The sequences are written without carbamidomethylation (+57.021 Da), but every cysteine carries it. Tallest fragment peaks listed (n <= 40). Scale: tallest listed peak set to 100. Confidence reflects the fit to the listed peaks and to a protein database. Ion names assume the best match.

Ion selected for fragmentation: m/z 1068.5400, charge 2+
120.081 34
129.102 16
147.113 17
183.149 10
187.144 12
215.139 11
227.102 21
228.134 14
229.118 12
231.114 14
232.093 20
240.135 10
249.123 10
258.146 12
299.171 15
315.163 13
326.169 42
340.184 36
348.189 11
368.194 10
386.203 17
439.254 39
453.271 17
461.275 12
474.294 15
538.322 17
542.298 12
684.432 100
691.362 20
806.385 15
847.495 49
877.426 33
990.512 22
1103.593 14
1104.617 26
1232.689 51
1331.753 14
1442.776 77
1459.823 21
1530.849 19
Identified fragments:
147.113: y1 +K
348.189: y3 +NS
461.275: y4 +L
691.362: y6 +TE
806.385: y7 +D
877.426: y8 +A
990.512: y9 +I
1103.593: y10 +L
1442.776: y13 +PEI
232.093: b3 +SGS
129.102: y1-H2O
240.135: internal GSI-H2O
258.146: internal GSI
315.163: internal LNS
340.184: internal PEI
453.271: internal PEIL
120.081: imm F
Suggested sequence: SGSIDSFPEILIADTELNSK
Match confidence: 99%
Alternatives: -
Modifications: none
Elemental formula: C93H150N22O35
Theoretical neutral mass: 2135.0634 Da
Precursor error: +1.0 ppm
Backbone bonds with an ion: 10 of 19
Observed mass: 2135.065 Da

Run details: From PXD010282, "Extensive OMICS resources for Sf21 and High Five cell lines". The study's record names Spodoptera frugiperda and Trichoplusia ni. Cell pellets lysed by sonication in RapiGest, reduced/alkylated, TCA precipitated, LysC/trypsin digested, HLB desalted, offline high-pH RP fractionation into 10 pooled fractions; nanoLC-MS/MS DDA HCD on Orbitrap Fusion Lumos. The sample: strain: Sf21; material: cells; extract: tryptic peptides, high pH reversed-phase prefractionated; method: MaxQuant Andromeda peak list, HCD FTMS. Digestion was done with trypsin. Multiply charged fragments may be listed at their singly charged m/z, since the data were charge-deconvoluted.